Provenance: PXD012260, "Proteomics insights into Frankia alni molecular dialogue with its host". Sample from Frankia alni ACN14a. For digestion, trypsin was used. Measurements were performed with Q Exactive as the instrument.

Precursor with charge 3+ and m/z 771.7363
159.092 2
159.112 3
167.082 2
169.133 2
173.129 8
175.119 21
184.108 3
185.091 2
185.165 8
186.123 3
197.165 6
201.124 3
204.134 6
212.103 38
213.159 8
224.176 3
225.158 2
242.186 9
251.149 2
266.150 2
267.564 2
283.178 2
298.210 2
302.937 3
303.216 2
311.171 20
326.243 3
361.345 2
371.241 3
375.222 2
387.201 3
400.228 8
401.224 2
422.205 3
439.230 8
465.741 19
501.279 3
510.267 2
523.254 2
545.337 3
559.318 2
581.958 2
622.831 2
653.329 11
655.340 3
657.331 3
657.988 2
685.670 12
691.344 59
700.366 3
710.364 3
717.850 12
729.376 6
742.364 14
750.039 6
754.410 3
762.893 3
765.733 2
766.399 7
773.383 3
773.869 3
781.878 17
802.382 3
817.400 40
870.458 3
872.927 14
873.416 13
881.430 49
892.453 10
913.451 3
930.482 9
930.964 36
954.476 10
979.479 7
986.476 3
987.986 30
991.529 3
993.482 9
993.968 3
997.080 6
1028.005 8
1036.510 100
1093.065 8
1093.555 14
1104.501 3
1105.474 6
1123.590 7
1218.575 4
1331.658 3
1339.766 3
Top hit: KLPNVQAQEFLDESSRAPGAR (confidence 99%)
Modifications: none
Elemental formula: C99H161N31O33
Calculated mass: 2312.1873 Da
Intensity explained: 65%
Bond coverage: 14 of 20
Order not shown by the fragments: F10-L11, S14-A17, P18-A20
Peak labels: 1036.510 [y19^2], 691.344 [y19^3], 881.430 [y16^2], 817.400 [y15^2], 212.103 [int PN], 930.964 [y17^2], 987.986 [y18^2], 175.119 [y1], 311.171 [int PNV], 465.741 [y9^2], 781.878 [y14^2], 717.850 [y13^2], 653.329 [y12^2], 242.186 [b2], 930.482 [y9], 400.228 [y4], 1028.005 [y19-NH3^2], 439.230 [int PNVQ], 1093.065 [y20^2], 979.479 [y18-NH3^2], 913.451 [y9-NH3], 184.108 [int PN-CO], 224.176 [b2-H2O], 991.529 [b9-NH3], 765.733 [precursor-H2O^3], 401.224 [y8^2], 225.158 [b2-NH3], 510.267 [int PNVQA], 523.254 [y10^2]